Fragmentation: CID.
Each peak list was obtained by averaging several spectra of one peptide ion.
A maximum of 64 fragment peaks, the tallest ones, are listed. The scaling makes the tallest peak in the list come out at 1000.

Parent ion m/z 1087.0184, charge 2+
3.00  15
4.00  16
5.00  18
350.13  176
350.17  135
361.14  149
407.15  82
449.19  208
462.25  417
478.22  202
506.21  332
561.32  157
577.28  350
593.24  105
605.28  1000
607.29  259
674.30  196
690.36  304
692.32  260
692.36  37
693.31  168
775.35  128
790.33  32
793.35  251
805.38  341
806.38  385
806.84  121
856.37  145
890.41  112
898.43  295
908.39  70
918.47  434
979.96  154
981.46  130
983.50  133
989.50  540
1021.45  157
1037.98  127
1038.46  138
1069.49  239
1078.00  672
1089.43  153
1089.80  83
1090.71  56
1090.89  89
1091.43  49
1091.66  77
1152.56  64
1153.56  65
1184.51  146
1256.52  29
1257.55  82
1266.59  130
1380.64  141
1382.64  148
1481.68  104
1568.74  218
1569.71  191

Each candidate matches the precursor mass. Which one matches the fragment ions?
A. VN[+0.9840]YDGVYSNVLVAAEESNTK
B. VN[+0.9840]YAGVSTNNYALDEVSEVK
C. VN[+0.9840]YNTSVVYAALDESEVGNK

Answer: B (VN[+0.9840]YAGVSTNNYALDEVSEVK). Match counts for b and y ions: 2 for A, 19 for B and 3 for C.

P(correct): 99%
Matched peaks:
mz,ion
462.25,y4
561.32,y5
690.36,y6
805.38,y7
918.47,y8
989.50,y9
1152.56,y10
1266.59,y11
1380.64,y12
1481.68,y13
898.43,y17²⁺
979.96,y18²⁺
449.19,b4
506.21,b5
605.28,b6
692.32,b7
793.35,b8
1021.45,b10
1184.51,b11
361.14,b3-NH3
674.30,b7-H2O
775.35,b8-H2O
350.17,a3
478.22,a5
577.28,a6
1078.00,precursor-H2O²⁺
350.13,int(N[+0.9840]YA)
407.15,int(N[+0.9840]YAG)
693.31,b7 isotope
1153.56,y10 isotope